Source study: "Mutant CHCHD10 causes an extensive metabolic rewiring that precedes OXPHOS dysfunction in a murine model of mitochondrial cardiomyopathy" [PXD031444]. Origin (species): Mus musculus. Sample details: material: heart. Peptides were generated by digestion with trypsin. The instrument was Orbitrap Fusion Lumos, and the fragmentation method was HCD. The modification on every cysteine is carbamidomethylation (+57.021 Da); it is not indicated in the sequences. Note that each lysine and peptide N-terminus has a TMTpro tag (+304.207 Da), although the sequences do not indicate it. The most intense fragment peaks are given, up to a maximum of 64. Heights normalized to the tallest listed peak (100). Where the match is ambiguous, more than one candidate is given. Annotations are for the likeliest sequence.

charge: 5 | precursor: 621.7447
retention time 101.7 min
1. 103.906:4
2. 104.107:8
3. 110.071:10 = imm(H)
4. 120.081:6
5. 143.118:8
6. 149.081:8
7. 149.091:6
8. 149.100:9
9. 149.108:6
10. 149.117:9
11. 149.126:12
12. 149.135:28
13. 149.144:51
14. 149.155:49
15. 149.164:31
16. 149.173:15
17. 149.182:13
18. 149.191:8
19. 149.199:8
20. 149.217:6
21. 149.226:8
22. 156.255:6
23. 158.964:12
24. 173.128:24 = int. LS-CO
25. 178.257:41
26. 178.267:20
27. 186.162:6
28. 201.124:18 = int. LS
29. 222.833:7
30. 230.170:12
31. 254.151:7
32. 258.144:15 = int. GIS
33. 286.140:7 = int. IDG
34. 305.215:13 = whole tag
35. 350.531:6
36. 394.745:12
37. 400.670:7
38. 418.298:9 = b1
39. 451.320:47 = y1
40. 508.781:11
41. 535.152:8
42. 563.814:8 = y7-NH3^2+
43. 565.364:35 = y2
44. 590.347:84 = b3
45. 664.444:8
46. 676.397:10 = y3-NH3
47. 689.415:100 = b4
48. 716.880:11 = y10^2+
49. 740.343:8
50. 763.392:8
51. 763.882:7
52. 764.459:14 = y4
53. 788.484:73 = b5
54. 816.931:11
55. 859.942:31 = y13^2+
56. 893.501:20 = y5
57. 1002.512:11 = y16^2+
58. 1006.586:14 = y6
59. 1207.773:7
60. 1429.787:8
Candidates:
* IGDVVLSIDGISAQGMTHLEAQNK 0.99
Elemental formula: C122[13C]14H228N32[15N]4O43S; Intensity explained: 52%; Backbone bonds with an ion: 12 of 23; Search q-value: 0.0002; Source protein: PDZ and LIM domain protein 5 (Pdlim5, Q8CI51); Residues: 46-69; Organism: Mus musculus; Precursor neutral mass: 3103.687 Da; Order not fixed by the main ion series: G2-D3, L6-I8, D9-I11, S12-Q14, G15-H18, A21-Q22